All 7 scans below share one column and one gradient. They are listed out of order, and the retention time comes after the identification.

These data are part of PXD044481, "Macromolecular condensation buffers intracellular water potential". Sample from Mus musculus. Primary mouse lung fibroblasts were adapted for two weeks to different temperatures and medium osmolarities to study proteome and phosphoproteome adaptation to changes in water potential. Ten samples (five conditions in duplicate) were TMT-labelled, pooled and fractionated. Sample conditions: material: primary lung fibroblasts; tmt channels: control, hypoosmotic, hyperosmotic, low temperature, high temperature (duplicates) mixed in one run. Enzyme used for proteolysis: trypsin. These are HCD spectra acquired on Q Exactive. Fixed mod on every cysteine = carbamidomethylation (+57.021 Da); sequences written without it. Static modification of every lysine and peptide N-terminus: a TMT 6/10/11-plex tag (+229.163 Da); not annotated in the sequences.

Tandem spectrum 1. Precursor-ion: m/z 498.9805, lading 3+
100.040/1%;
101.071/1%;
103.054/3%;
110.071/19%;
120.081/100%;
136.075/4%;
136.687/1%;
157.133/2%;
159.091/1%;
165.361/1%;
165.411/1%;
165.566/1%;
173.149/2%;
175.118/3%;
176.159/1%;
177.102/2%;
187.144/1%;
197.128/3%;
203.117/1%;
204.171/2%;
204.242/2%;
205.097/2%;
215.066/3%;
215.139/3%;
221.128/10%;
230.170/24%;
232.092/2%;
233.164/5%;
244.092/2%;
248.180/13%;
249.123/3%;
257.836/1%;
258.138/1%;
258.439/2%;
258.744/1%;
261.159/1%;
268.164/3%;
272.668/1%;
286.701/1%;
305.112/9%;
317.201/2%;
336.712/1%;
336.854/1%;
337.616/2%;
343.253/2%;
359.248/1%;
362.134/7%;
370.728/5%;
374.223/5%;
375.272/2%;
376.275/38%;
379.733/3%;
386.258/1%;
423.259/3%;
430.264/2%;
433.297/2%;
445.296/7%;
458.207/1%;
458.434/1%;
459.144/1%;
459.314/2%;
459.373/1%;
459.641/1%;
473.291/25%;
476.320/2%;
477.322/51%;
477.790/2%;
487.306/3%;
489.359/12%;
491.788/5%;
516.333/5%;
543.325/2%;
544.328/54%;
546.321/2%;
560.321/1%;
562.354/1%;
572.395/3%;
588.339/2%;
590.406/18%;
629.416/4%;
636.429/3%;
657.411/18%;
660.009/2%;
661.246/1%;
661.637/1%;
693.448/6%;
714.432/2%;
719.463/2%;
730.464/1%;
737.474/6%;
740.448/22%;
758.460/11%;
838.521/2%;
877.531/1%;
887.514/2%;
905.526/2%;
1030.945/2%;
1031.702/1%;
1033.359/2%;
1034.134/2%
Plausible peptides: {"SGVAITFLTK": 0.99}
Peak annotations: 120.081 Imm-F, 187.144 internal IT-CO, 197.128 internal IT-H2O, 215.139 internal IT, 221.128 internal TF-CO, 230.170 tag ion, 233.164 internal FL-CO, 249.123 internal TF, 261.159 internal FL, 286.701 y3-H2O++, 317.201 b1, 359.248 y1-NH3, 374.223 b2, 376.275 y1, 445.296 a3, 459.314 y2-H2O, 473.291 b3, 477.322 y2, 516.333 a4, 544.328 b4, 572.395 y3-H2O, 590.406 y3, 629.416 a5, 657.411 b5, 719.463 y4-H2O, 730.464 a6, 737.474 y4, 740.448 b6-H2O, 758.460 b6, 838.521 y5, 877.531 a7, 887.514 b7-H2O, 905.526 b7
Recorded at 129.5 min

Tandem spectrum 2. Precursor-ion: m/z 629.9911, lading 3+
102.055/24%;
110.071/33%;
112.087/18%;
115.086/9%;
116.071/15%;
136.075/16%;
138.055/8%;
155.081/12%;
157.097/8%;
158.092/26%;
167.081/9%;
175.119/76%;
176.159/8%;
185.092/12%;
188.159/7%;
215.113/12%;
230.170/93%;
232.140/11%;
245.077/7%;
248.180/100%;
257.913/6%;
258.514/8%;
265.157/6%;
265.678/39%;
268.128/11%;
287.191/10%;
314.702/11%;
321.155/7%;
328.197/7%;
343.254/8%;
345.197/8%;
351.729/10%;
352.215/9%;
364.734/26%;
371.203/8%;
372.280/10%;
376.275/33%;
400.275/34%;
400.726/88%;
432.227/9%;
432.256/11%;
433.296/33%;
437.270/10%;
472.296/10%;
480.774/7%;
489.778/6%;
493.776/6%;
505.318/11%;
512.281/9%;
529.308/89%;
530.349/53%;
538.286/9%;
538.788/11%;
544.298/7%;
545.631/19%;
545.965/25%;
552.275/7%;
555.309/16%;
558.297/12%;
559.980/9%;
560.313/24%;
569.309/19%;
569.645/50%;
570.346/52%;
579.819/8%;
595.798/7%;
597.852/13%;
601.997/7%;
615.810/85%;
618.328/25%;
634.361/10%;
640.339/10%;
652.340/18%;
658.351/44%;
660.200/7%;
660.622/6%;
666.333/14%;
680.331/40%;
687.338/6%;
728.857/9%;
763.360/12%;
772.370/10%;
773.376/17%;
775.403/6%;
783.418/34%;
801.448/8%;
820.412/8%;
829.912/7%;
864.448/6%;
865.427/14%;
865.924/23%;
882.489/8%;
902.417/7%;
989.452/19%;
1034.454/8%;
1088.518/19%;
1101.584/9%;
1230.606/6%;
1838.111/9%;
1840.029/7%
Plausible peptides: {"LERGDVSEDEPSLGR": 0.99}
Peak annotations: 102.055 Imm-E, 112.087 Imm-R-NH3, 158.092 y1-NH3, 175.119 y1, 215.113 y2-NH3, 230.170 tag ion, 232.140 y2, 265.157 y5++, 314.702 b3++, 328.197 y3-NH3, 343.254 b1, 400.726 b5++, 432.256 y4, 472.296 b2, 493.776 b7++, 512.281 y5-NH3, 529.308 y5, 558.297 b8++, 615.810 b9++, 640.339 y6-H2O, 658.351 y6, 680.331 b10++, 728.857 b11++, 772.370 b12++, 773.376 y7, 783.418 b5-NH3, 882.489 b6-NH3, 902.417 y8, 989.452 y9, 1088.518 y10, 1230.606 b9
Recorded at 66.3 min

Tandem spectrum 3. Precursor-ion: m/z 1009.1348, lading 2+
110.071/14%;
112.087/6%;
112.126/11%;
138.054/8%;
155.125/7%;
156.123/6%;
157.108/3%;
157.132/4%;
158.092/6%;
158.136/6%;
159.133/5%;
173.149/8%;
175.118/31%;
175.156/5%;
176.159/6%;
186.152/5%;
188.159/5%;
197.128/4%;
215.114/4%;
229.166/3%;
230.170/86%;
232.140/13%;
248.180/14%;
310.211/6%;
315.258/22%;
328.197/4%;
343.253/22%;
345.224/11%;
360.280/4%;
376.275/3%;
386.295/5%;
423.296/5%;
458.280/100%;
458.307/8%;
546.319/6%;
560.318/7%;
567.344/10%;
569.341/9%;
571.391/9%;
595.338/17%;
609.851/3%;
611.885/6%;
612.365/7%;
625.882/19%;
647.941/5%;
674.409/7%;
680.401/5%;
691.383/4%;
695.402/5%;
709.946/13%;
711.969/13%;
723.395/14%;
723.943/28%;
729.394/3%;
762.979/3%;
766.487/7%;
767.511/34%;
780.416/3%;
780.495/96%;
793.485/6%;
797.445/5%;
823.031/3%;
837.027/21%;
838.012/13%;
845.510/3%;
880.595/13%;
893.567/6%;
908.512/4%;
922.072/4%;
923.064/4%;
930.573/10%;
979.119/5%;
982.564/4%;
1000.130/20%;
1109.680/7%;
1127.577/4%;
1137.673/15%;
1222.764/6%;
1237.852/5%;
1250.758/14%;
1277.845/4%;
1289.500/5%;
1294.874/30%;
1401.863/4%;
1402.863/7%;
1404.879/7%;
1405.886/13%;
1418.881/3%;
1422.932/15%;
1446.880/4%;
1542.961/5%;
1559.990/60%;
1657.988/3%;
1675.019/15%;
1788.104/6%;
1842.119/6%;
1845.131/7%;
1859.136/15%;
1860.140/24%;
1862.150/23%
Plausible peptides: {"IDHQGKLPVLLLGR": 0.99}
Peak annotations: 110.071 Imm-H, 112.087 Imm-R-NH3, 157.108 y1-H2O, 158.092 y1-NH3, 175.118 y1, 197.128 internal PV, 215.114 y2-NH3, 230.170 tag ion, 232.140 y2, 310.211 internal LPV, 315.258 a1, 328.197 y3-NH3, 343.253 b1, 345.224 y3, 423.296 internal LPVL, 458.280 b2, 458.307 y4, 567.344 a3, 571.391 y5, 595.338 b3, 625.882 b7++, 647.941 y10++, 674.409 b8++, 680.401 internal HQGK, 695.402 a4, 711.969 y11++, 723.395 b4, 723.943 b9++, 767.511 y7, 780.416 b5, 837.027 b11++, 838.012 y13++, 880.595 y8, 893.567 b12++, 922.072 b13++, 1000.130 prec-H2O++, 1109.680 a6, 1137.673 b6, 1222.764 a7, 1237.852 y9, 1250.758 b7, 1277.845 y10-NH3, 1294.874 y10, 1418.881 a9, 1422.932 y11, 1446.880 b9, 1657.988 y13-NH3, 1675.019 y13
Recorded at 120.1 min

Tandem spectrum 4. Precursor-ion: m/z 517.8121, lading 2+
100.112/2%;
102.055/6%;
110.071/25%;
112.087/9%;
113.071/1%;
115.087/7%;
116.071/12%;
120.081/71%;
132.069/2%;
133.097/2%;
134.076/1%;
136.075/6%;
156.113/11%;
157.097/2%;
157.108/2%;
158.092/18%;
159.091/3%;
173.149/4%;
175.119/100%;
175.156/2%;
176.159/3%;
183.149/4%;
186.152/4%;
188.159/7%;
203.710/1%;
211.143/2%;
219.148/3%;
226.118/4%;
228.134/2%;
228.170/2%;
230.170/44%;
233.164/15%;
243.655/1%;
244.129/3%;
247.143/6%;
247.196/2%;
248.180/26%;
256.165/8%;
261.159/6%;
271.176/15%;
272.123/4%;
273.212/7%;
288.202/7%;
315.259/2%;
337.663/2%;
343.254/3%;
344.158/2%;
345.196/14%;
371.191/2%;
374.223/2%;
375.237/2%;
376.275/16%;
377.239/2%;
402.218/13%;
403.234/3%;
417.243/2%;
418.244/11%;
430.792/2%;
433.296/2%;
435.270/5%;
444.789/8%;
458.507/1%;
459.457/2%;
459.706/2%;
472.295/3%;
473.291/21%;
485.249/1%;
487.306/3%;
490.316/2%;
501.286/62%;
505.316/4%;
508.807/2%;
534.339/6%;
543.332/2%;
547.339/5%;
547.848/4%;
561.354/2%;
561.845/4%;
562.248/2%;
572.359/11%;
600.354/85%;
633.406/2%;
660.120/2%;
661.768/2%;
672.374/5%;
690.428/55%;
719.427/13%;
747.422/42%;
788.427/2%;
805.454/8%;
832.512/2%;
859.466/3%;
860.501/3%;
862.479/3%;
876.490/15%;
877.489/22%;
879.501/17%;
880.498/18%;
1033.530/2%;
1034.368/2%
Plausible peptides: {"DGVVFIR": 0.99}
Peak annotations: 112.087 Imm-R-NH3, 120.081 Imm-F, 157.097 internal GV, 157.108 y1-H2O, 158.092 y1-NH3, 175.119 y1, 219.148 internal VF-CO, 230.170 tag ion, 233.164 internal FI-CO, 247.143 internal VF, 256.165 internal GVV, 261.159 internal FI, 271.176 y2-NH3, 288.202 y2, 345.196 b1, 374.223 a2, 402.218 b2, 403.234 internal GVVF, 418.244 y3-NH3, 435.270 y3, 473.291 a3, 501.286 b3, 508.807 prec-H2O++, 534.339 y4, 572.359 a4, 600.354 b4, 633.406 y5, 690.428 y6, 719.427 a5, 747.422 b5, 832.512 a6, 860.501 b6
Recorded at 86.7 min

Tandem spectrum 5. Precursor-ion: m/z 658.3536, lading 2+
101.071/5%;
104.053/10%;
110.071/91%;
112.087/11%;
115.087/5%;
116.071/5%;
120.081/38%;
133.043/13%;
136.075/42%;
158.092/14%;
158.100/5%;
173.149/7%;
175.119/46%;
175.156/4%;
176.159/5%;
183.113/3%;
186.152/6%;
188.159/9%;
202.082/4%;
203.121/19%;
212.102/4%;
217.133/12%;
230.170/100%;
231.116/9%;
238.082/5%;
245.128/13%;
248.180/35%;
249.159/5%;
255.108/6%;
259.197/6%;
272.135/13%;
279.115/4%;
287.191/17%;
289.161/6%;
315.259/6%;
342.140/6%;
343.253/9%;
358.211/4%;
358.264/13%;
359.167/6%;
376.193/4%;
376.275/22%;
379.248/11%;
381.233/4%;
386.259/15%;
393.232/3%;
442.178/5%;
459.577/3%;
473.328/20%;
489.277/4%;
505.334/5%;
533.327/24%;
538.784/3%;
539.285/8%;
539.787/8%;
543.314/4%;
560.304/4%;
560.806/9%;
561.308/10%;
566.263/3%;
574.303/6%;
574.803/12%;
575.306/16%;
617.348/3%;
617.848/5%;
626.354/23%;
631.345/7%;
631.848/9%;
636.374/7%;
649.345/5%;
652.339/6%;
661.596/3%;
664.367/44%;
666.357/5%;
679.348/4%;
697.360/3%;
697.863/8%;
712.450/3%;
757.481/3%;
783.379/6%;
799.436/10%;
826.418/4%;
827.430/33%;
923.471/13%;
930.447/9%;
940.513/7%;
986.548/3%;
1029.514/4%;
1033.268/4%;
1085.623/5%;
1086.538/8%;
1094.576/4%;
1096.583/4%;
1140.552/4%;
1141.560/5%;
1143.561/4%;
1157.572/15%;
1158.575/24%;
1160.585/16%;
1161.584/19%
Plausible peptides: {"GVFMYISNR": 0.99}
Peak annotations: 104.053 Imm-M, 112.087 Imm-R-NH3, 120.081 Imm-F, 136.075 Imm-Y, 158.092 y1-NH3, 175.119 y1, 230.170 tag ion, 259.197 a1, 272.135 y2-NH3, 287.191 b1, 289.161 y2, 358.264 a2, 359.167 y3-NH3, 376.193 y3, 386.259 b2, 442.178 internal FMY, 489.277 y4, 505.334 a3, 533.327 b3, 636.374 a4, 649.345 prec-H2O++, 652.339 y5, 664.367 b4, 783.379 y6, 799.436 a5, 827.430 b5, 930.447 y7, 940.513 b6, 1029.514 y8
Recorded at 112.7 min

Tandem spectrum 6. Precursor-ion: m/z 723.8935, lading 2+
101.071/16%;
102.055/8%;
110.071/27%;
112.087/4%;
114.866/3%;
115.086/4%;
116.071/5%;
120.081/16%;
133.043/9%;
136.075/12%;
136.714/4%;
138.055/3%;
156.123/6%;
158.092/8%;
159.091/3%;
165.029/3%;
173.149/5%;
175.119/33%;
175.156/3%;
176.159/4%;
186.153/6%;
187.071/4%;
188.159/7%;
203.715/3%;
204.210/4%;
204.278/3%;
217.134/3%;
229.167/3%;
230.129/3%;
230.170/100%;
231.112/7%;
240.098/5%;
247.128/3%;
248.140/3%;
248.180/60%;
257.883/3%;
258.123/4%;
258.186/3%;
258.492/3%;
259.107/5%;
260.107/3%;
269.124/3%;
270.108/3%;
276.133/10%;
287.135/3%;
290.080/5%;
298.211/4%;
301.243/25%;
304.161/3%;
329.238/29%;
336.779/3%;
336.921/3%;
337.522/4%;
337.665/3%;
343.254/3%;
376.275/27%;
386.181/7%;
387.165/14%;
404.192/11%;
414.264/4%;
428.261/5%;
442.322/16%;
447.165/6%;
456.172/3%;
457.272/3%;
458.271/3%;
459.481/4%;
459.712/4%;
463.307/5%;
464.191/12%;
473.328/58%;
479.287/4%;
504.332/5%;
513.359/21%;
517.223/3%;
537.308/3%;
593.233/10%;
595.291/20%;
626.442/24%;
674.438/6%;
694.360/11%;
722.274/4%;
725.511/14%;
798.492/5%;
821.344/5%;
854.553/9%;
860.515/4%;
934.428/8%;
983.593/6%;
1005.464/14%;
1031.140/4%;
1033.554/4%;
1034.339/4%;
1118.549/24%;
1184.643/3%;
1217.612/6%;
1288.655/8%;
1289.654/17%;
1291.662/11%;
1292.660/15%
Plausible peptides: {"VLALVEECER": 0.99}
Peak annotations: 102.055 Imm-E, 112.087 Imm-R-NH3, 133.043 Imm-C(cam), 158.092 y1-NH3, 175.119 y1, 230.170 tag ion, 287.135 y2-NH3, 298.211 internal LAL, 301.243 a1, 304.161 y2, 329.238 b1, 442.322 b2, 447.165 y3-NH3, 464.191 y3, 513.359 b3, 593.233 y4, 626.442 b4, 722.274 y5, 725.511 b5, 821.344 y6, 854.553 b6, 934.428 y7, 983.593 b7, 1005.464 y8, 1118.549 y9
Recorded at 117.8 min

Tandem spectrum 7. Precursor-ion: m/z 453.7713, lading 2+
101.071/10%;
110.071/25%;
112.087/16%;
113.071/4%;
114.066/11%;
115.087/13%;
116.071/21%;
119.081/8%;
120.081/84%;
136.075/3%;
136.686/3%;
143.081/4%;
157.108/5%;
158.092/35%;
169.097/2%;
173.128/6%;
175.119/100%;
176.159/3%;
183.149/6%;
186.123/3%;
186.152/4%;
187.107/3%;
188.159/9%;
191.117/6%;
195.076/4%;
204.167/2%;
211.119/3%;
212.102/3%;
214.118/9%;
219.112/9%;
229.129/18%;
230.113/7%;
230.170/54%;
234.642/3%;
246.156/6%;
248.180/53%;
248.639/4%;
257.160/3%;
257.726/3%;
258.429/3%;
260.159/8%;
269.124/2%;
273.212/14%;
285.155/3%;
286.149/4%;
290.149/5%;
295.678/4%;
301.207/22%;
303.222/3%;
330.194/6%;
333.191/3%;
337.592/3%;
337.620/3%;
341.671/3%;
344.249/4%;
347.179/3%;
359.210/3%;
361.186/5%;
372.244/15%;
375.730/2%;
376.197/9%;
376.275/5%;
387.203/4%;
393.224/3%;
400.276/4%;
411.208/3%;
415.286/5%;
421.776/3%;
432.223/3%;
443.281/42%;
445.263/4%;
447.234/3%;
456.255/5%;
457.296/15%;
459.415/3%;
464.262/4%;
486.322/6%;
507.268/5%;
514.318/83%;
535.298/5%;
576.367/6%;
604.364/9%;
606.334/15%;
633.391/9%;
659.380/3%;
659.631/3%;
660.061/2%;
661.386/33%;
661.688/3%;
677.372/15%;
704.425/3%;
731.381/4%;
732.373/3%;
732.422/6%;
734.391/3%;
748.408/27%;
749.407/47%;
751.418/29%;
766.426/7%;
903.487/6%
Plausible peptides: {"AAAAFAR": 0.99}
Peak annotations: 112.087 Imm-R-NH3, 115.087 internal AA-CO, 120.081 Imm-F, 143.081 internal AA, 157.108 y1-H2O, 158.092 y1-NH3, 175.119 y1, 191.117 internal AF-CO, 214.118 internal AAA, 219.112 internal AF, 229.129 y2-NH3, 230.170 tag ion, 246.156 y2, 273.212 a1, 290.149 internal AAF, 301.207 b1, 344.249 a2, 361.186 internal AAAF, 372.244 b2, 376.197 y3-NH3, 393.224 y3, 415.286 a3, 443.281 b3, 447.234 y4-NH3, 464.262 y4, 486.322 a4, 514.318 b4, 535.298 y5, 606.334 y6, 633.391 a5, 661.386 b5, 704.425 a6, 732.422 b6
Recorded at 51.9 min